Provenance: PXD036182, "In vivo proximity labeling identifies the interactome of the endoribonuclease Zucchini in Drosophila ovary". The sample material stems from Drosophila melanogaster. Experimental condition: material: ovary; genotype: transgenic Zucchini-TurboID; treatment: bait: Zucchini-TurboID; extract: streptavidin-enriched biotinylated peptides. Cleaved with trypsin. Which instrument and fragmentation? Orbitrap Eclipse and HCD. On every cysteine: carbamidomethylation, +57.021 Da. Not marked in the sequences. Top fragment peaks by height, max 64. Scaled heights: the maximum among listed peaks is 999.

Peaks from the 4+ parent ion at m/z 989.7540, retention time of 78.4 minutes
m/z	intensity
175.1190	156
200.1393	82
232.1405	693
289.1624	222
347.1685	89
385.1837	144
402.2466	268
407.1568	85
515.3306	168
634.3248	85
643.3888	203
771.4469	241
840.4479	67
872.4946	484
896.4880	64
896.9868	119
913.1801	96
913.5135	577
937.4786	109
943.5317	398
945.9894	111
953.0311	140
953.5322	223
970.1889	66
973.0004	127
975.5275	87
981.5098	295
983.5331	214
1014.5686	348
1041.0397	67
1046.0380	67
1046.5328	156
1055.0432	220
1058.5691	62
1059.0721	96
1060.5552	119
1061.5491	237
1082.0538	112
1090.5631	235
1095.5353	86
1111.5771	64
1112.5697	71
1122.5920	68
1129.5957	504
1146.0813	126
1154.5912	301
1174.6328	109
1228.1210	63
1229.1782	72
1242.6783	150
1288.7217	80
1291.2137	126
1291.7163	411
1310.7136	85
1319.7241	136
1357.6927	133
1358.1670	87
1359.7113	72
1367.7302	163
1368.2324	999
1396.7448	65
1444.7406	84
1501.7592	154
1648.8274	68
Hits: {"QVAGSM(ox)KLELAQYREVAAFAQFGSDLDAATQQLLNR": "99%"}
PTMs: oxidation on M6
Formula: C172H275N49O56S
Mass error: -0.7 ppm
Explained intensity: 50%
Backbone bonds with an ion: 18 of 35
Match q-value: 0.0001
Protein: ATP synthase subunit alpha, mitochondrial (blw, P35381)
Protein's organism: Drosophila melanogaster
Precursor neutral mass: 3954.987 Da
Order not fixed by the main ion series: Q1-A17, S24-D25
Identified fragments: y10 (1129.60); y7 (872.49); y8 (943.53); y9 (1014.57); b21^2 (1154.59); b18^2 (981.51); y3 (402.25); y6 (771.45); b20^2 (1090.56); y2 (289.16); b19^2 (1055.04); y5 (643.39); y4 (515.33); y1 (175.12); b19-17^2 (1046.53); y14 (1501.76); y11 (1242.68); b18-17^2 (973.00); b21-17^2 (1146.08); b20-17^2 (1082.05); b17^2 (945.99); b17-17^2 (937.48); int FAQ (347.17); int FGSD (407.16); y13 (1444.74); a2 (200.14); y10-17 (1112.57); y15 (1648.83); b19-18^2 (1046.04); y10-18 (1111.58); b9-64 (896.49); b22^2 (1228.12)